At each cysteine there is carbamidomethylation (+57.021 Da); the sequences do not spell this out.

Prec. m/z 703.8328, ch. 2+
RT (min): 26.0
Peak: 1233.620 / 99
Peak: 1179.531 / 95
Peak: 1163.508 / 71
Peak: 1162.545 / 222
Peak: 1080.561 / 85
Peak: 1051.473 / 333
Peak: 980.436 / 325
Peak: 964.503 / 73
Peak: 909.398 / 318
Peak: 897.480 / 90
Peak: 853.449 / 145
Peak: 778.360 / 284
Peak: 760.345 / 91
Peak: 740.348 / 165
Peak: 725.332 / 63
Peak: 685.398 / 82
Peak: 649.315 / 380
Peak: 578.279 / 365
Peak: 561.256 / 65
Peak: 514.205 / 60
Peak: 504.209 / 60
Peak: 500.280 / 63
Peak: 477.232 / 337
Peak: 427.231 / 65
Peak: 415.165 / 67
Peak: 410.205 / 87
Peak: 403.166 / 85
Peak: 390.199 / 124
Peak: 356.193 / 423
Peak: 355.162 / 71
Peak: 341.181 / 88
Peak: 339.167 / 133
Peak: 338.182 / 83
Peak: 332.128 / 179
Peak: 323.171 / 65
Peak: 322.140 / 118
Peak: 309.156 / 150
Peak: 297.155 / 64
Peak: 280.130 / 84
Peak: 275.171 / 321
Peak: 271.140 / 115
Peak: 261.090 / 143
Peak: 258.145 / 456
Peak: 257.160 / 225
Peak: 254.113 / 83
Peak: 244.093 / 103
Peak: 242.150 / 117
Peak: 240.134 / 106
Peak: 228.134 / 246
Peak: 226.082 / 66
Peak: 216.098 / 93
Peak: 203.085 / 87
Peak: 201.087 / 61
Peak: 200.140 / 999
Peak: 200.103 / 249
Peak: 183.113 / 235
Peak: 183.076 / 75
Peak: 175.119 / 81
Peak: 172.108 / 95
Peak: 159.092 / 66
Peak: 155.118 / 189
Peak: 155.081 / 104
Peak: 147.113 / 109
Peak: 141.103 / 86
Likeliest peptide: NLQAAMEATSDQK
Confidence: near certain
Also possible: none close
Modified residues: none
Calculated monoisotopic mass: 1405.6507 Da
Error: +0.2 ppm
Protein's organism: Madurella mycetomatis
Order not fixed by the main ion series: N1-L2
Assigned peaks: 147.113: y1, 172.108: internal-QA-CO, 183.076: internal-EA-H2O, 200.103: internal-QA, 200.140: a2, 201.087: internal-EA, 203.085: internal-AM, 216.098: internal-DQ-CO, 228.134: b2, 242.150: internal-LQ, 244.093: internal-DQ, 257.160: y2-H2O, 258.145: y2-NH3, 261.090: internal-ME, 271.140: internal-QAA, 275.171: y2, 332.128: internal-AME, 338.182: b3-H2O, 339.167: b3-NH3, 356.193: b3, 390.199: y3, 403.166: internal-AAME, 410.205: b4-NH3, 427.231: b4, 477.232: y4, 561.256: y5-NH3, 578.279: y5, 649.315: y6, 740.348: b7-H2O, 760.345: y7-H2O, 778.360: y7, 909.398: y8, 980.436: y9, 1051.473: y10, 1179.531: y11

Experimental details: Sample source (organism): Madurella mycetomatis. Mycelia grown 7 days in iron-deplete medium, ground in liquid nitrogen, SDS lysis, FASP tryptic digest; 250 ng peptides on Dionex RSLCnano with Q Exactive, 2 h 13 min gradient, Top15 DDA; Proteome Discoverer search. Recorded for this sample: strain: MM55; material: mycelia; treatment: iron limitation; time: 7 days; medium: iron-deplete yeast nitrogen base with glucose and glutamine, pH 6.5; extract: SDS lysate, FASP tryptic digest. The proteins underwent trypsin digestion. Instrument = Q Exactive; fragmentation = HCD.